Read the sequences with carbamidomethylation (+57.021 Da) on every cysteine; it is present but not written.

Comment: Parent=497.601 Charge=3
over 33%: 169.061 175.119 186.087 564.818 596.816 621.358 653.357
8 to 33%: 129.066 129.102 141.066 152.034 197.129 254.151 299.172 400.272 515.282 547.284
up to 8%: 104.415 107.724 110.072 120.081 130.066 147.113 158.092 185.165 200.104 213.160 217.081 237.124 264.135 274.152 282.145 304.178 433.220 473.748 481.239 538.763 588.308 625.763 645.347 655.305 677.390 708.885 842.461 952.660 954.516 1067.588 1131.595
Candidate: GQIVFM(ox)NREPKR, very strong
PTMs: oxidation on M6
Formula: C64H107N21O18S
Monoisotopic mass: 1489.7824 Da
Backbone bonds with an ion: 6 of 11
Peak labels:
y1: 175.119
y3: 400.272
y7 2+: 473.748
y8 2+: 547.284
y9 2+: 596.816
y10 2+: 653.357
b2: 186.087
b3: 299.172
y8-CH4SO 2+: 515.282
y8-NH3 2+: 538.763
y9-CH4SO 2+: 564.818
y9-NH3 2+: 588.308
y10-CH4SO 2+: 621.358
b2-NH3: 169.061
b3-NH3: 282.145
a2: 158.092
internal IV-CO: 185.165
internal IV: 213.160
immonium F: 120.081

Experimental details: Species sampled: Homo sapiens. Conditions of this sample: material: depleted plasma; treatment: adalimumab; clinical group: axial spondyloarthritis, responder. The proteins had been digested by trypsin. Instrument used: Q Exactive HF.